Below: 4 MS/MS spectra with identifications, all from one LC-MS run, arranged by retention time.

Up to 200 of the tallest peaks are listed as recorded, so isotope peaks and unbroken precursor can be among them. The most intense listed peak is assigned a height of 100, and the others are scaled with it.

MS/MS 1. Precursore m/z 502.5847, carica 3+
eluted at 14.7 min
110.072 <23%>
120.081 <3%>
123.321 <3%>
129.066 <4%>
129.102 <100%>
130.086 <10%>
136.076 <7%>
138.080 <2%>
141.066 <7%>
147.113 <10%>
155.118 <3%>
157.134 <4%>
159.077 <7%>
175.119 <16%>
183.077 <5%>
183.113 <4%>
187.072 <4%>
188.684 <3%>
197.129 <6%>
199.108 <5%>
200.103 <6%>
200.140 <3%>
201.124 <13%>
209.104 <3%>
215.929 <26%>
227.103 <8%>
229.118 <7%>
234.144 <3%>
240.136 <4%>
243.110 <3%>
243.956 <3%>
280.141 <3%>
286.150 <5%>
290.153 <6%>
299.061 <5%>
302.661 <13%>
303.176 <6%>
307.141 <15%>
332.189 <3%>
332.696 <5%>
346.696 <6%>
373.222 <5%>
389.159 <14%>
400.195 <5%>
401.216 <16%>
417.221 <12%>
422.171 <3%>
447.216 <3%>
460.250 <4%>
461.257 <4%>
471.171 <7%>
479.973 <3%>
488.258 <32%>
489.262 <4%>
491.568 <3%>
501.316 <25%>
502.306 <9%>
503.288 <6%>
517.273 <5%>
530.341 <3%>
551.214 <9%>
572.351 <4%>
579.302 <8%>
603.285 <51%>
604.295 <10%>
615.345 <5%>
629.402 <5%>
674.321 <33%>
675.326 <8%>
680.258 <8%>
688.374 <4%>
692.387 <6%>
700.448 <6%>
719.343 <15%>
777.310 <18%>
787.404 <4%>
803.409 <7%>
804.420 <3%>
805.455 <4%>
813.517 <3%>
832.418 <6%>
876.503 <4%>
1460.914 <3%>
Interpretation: KKMESDLADANQR
Estimated confidence: 99%
Calculated mass: 1504.7304 Da
Share of listed intensity explained: 46%
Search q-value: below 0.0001
Species: Echinococcus multilocularis
Stretches of unproven order: M3-E4
Ions assigned: 175.119 y1, 303.176 y2, 417.221 y3, 488.258 y4, 603.285 y5, 674.321 y6, 787.404 y7, 129.102 b2++, 517.273 b4, 302.661 b5++, 719.343 b6, 832.418 b7, 286.150 y2-NH3, 400.195 y3-NH3, 159.077 int AD-CO, 187.072 int AD, 201.124 int DL-CO, 229.118 int DL, 243.110 int NQ, 489.262 y4 isotope, 675.326 y6 isotope

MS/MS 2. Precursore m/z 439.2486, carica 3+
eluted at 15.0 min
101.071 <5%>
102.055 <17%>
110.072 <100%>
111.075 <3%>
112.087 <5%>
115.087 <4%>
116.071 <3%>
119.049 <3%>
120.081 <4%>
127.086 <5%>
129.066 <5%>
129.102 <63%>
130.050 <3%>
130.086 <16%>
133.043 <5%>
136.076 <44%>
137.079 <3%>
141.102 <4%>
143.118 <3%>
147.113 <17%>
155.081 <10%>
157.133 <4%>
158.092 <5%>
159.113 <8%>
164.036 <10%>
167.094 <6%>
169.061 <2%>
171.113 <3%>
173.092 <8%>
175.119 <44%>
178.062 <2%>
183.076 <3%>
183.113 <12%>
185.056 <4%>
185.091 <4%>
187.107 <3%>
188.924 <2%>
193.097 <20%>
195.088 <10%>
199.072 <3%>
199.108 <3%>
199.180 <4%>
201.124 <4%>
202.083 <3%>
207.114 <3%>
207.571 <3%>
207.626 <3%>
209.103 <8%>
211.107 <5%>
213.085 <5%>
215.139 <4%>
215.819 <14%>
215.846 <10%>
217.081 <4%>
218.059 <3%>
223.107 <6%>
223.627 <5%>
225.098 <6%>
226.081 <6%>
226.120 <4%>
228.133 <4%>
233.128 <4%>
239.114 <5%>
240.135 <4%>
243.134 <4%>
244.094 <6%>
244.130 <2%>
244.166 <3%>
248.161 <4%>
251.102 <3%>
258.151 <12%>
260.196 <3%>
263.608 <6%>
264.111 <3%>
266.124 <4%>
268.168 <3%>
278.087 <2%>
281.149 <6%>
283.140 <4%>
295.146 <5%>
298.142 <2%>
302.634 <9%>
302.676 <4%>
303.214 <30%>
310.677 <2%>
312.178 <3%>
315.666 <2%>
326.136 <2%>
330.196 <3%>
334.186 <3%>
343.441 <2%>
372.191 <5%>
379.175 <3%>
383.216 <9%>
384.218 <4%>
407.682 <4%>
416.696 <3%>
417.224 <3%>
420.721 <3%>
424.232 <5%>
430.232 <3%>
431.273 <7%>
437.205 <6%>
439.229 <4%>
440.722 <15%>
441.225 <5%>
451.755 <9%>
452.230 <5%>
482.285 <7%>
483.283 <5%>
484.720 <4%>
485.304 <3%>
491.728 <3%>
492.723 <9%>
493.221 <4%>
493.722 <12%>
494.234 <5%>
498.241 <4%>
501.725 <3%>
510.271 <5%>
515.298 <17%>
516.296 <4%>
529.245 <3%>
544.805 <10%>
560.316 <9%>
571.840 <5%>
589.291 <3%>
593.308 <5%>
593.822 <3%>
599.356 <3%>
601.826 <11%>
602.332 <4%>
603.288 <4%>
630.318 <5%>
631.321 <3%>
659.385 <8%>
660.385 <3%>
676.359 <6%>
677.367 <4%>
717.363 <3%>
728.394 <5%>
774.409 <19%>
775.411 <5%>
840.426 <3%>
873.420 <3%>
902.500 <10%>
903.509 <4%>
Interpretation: LNSVKDVEQKR
Estimated confidence: 99%
Calculated mass: 1314.7256 Da
Share of listed intensity explained: 22%
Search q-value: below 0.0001
Species: Echinococcus multilocularis
Stretches of unproven order: S3-V4
Ions assigned: 175.119 y1, 303.214 y2, 431.273 y3, 560.316 y4, 659.385 y5, 330.196 y5++, 774.409 y6, 902.500 y7, 451.755 y7++, 544.805 y9++, 601.826 y10++, 228.133 b2, 158.092 y1-NH3, 207.626 y3-NH3++, 593.308 y10-NH3++, 211.107 b2-NH3, 298.142 b3-NH3, 101.071 Imm-Q, 102.055 Imm-E, 112.087 Imm-R-NH3, 602.332 y10++ isotope, 660.385 y5 isotope, 775.411 y6 isotope, 903.509 y7 isotope

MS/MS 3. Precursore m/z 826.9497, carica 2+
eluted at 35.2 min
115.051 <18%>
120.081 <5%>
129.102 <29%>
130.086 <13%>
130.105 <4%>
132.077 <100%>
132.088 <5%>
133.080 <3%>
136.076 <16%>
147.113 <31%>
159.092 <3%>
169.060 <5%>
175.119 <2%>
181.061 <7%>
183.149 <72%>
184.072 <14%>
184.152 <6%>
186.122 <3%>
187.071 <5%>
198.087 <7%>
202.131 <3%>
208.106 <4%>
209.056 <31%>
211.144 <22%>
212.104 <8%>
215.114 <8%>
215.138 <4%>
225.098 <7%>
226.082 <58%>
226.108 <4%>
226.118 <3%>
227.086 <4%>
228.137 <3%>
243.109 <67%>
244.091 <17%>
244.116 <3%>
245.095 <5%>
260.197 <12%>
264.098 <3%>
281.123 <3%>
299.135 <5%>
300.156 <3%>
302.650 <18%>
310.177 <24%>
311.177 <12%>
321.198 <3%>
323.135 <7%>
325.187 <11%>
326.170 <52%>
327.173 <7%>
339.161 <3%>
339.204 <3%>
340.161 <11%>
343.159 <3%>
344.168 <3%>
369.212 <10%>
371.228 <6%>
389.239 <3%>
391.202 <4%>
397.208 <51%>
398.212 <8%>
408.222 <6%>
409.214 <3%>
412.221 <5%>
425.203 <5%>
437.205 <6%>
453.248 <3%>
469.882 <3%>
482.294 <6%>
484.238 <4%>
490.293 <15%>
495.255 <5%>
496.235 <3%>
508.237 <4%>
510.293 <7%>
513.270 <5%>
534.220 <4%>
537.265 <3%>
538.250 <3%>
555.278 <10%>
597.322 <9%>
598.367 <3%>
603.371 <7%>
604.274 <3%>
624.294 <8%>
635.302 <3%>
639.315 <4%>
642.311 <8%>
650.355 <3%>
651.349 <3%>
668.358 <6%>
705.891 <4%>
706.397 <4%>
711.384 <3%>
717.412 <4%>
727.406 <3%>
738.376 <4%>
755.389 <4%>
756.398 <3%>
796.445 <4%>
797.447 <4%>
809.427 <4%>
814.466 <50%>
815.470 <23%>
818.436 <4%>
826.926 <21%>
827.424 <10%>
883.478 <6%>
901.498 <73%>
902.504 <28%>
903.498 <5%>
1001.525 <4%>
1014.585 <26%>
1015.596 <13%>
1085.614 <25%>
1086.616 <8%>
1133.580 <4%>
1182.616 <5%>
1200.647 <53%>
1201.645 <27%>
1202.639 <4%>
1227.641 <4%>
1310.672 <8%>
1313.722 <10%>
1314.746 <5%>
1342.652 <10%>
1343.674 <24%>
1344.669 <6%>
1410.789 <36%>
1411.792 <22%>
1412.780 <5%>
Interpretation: NQPIDAISPNLTELK
Estimated confidence: 99%
Calculated mass: 1651.8781 Da
Share of listed intensity explained: 64%
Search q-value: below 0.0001
Species: Echinococcus multilocularis
Stretches of unproven order: N1-Q2
Ions assigned: 147.113 y1, 260.197 y2, 389.239 y3, 490.293 y4, 603.371 y5, 717.412 y6, 814.466 y7, 901.498 y8, 1014.585 y9, 1085.614 y10, 1200.647 y11, 1313.722 y12, 1410.789 y13, 705.891 y13++, 243.109 b2, 340.161 b3, 453.248 b4, 639.315 b6, 129.102 y1-H2O, 130.086 y1-NH3, 371.228 y3-H2O, 797.447 y7-NH3, 225.098 b2-H2O, 226.082 b2-NH3, 323.135 b3-NH3, 215.114 a2, 818.436 parent-NH3++, 183.149 int PI-CO, 187.071 int DA, 211.144 int PI, 212.104 int PN, 215.138 int LT, 226.118 int QP, 281.123 int SPN-H2O, 299.135 int SPN, 300.156 int IDA, 325.187 int PNL, 326.170 int PID, 339.204 int QPI, 369.212 int AISP, 397.208 int PIDA, 412.221 int ISPN, 510.293 int PIDAI, 555.278 int PNLTE, 597.322 int PIDAIS, 668.358 int PNLTEL, 130.105 y1-H2O isotope, 184.152 int PI-CO isotope, 227.086 b2-NH3 isotope, 327.173 int PID isotope, 398.212 int PIDA isotope, 706.397 y13++ isotope, 815.470 y7 isotope, 902.504 y8 isotope, 1015.596 y9 isotope, 1086.616 y10 isotope, 1201.645 y11 isotope, 1202.639 y11 2nd isotope, 1411.792 y13 isotope

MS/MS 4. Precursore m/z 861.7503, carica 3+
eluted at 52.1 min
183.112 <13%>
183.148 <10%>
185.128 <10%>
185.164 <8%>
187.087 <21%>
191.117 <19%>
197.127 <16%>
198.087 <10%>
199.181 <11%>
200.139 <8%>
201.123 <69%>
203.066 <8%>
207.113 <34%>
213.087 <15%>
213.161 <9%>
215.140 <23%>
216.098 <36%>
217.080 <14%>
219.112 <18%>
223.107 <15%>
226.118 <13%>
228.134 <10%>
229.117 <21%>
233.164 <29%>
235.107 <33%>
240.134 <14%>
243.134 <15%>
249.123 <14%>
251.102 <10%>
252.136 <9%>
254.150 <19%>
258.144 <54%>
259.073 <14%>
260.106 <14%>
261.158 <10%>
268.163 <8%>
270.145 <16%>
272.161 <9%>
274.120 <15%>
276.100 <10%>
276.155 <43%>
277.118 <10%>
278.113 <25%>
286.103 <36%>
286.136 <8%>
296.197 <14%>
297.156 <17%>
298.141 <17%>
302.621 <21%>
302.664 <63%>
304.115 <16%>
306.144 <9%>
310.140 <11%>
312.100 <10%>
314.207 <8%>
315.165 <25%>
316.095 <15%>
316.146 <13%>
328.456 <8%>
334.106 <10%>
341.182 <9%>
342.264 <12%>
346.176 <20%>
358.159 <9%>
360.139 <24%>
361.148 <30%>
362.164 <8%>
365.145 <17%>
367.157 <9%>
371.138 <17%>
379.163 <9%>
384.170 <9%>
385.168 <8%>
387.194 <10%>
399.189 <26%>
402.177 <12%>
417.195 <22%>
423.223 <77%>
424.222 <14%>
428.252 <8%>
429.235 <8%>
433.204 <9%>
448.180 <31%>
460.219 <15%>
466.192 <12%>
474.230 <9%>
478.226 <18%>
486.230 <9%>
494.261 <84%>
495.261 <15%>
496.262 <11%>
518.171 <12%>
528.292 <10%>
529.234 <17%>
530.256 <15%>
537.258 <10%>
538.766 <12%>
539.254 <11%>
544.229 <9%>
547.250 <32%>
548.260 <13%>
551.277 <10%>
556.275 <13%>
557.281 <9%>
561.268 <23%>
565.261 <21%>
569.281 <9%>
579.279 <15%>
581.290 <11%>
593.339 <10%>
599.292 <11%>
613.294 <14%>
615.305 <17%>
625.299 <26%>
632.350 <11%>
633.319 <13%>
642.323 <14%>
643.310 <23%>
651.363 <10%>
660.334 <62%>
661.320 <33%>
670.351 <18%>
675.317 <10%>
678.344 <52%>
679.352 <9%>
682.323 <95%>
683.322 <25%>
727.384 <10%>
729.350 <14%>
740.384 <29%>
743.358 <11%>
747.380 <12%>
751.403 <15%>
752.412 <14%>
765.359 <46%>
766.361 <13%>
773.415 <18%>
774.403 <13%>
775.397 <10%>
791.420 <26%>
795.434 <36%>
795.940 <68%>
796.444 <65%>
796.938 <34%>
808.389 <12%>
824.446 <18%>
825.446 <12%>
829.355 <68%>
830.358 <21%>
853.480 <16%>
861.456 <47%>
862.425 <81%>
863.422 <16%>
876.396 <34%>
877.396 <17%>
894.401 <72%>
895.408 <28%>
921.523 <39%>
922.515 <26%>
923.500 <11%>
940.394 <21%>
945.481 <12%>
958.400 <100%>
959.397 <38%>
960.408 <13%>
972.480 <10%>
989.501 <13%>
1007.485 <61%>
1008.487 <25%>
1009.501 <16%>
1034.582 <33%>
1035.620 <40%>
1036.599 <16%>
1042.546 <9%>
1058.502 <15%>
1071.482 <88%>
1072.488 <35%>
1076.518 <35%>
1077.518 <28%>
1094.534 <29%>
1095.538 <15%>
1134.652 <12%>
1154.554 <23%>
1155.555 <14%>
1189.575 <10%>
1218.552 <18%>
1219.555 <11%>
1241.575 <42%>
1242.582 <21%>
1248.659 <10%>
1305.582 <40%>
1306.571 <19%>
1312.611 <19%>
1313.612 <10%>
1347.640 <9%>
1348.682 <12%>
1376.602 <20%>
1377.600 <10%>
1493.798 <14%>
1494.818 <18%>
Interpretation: LSYNTVLTDSLASFLEM[Oxidation]GMAFEK
Estimated confidence: 98%
Calculated mass: 2582.2284 Da
Share of listed intensity explained: 54%
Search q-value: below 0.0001
Species: Echinococcus multilocularis
Stretches of unproven order: L1-S2, Y3-N4, T8-S10, L11-A12, E22-K23
Ions assigned: 276.155 y2, 423.223 y3, 494.261 y4, 625.299 y5, 682.323 y6, 829.355 y7, 958.400 y8, 1071.482 y9, 1218.552 y10, 1305.582 y11, 201.123 b2, 478.226 b4, 579.279 b5, 678.344 b6, 791.420 b7, 1094.534 b10, 258.144 y2-H2O, 765.359 y7-CH4SO, 894.401 y8-CH4SO, 940.394 y8-H2O, 1007.485 y9-CH4SO, 1154.554 y10-CH4SO, 183.112 b2-H2O, 346.176 b3-H2O, 460.219 b4-H2O, 561.268 b5-H2O, 660.334 b6-H2O, 661.320 b6-NH3, 773.415 b7-H2O, 774.403 b7-NH3, 989.501 b9-H2O, 1076.518 b10-H2O, 551.277 a5, 185.128 int LA, 185.164 int VL-CO, 191.117 int AF-CO, 197.127 int LT-H2O, 198.087 int NT-H2O, 203.066 int DS, 207.113 int SF-CO, 213.161 int VL, 215.140 int LT, 216.098 int NT, 217.080 int TD, 219.112 int AF, 223.107 int SY-CO, 233.164 int FL-CO, 235.107 int SF, 243.134 int LE, 249.123 int FE-CO, 251.102 int SY, 254.150 int SLA-H2O, 260.106 int GMA, 261.158 int FL, 272.161 int SLA, 277.118 int FE, 278.113 int YN, 286.103 int TDS-H2O, 296.197 int TVL-H2O, 297.156 int NTV-H2O, 304.115 int TDS, 306.144 int ASF, 314.207 int TVL, 315.165 int NTV, 316.095 int EM[Oxidation]G-H2O, 334.106 int EM[Oxidation]G, 361.148 int YNT-H2O, 365.145 int SYN, 379.163 int YNT, 417.195 int LTDS, 428.252 int NTVL, 429.235 int VLTD, 466.192 int SYNT, 495.261 y4 isotope, 679.352 b6 isotope, 683.322 y6 isotope, 766.361 y7-CH4SO isotope, 830.358 y7 isotope, 895.408 y8-CH4SO isotope, 959.397 y8 isotope, 960.408 y8 2nd isotope, 1008.487 y9-CH4SO isotope, 1072.488 y9 isotope, 1077.518 b10-H2O isotope, 1095.538 b10 isotope, 1155.555 y10-CH4SO isotope, 1219.555 y10 isotope

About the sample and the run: The biological material was derived from Echinococcus multilocularis. Sample conditions: material: metacestode vesicle tissue; method: nanoLC C18, Q Exactive, data-dependent label-free. The digesting enzyme was trypsin. The peptide ions were fragmented by HCD.